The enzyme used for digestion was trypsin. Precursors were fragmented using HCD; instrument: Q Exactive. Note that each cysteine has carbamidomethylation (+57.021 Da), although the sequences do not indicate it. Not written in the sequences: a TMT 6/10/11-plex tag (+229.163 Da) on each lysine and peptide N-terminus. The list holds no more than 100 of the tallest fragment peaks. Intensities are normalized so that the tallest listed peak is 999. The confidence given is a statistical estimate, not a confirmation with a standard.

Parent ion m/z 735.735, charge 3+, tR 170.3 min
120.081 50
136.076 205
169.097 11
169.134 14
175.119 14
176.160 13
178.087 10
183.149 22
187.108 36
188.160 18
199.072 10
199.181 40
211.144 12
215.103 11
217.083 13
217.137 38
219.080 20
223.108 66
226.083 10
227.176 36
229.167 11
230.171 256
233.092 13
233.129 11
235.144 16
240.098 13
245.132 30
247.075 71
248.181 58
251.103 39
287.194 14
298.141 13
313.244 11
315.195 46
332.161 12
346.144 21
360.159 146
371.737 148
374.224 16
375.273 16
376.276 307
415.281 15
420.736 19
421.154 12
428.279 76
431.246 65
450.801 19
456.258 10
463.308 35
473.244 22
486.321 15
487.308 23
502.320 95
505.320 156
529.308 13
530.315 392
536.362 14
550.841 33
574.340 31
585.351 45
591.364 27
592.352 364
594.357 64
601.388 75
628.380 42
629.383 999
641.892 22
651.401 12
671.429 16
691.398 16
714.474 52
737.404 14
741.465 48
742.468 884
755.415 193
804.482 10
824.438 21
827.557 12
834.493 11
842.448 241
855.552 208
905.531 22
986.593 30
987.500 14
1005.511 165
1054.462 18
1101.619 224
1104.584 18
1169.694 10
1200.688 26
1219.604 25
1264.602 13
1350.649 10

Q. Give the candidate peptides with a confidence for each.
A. GSGVVIIMDVYSYSEK
P(correct): 0.99

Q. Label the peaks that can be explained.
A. imm Y = 136.076, int. DV-CO = 187.108, int. SE-H2O = 199.072, int. II-CO = 199.181, int. DV = 215.103, int. SE = 217.083, int. IM-CO = 217.137, int. MD-CO = 219.080, int. YS-CO = 223.108, int. II = 227.176, tag ion = 230.171, int. YS-H2O = 233.092, int. IM = 245.132, int. MD = 247.075, int. YS = 251.103, b1 = 287.194, int. MDV = 346.144, int. IMD = 360.159, b2 = 374.224, y1 = 376.276, b3 = 431.246, int. IIMD = 473.244, y2-H2O = 487.308, a4 = 502.320, y2 = 505.320, b4 = 530.315, y3-H2O = 574.340, y3 = 592.352, a5 = 601.388, b5 = 629.383, a6 = 714.474, y4-H2O = 737.404, b6 = 742.468, y4 = 755.415, y5-H2O = 824.438, a7 = 827.557, y5 = 842.448, b7 = 855.552, b8 = 986.593, y6-H2O = 987.500, y6 = 1005.511, b9 = 1101.619, y7 = 1104.584, b10 = 1200.688, y8 = 1219.604, y9 = 1350.649

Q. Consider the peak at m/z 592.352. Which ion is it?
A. It is y3 at m/z 592.352: the last 3 residues (SEK), charge 1+.

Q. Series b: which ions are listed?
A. b1, b2, b3, b4, b5, b6, b7, b8, b9 and b10.

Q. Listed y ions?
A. y1, y2, y3, y4, y5, y6, y7, y8 and y9.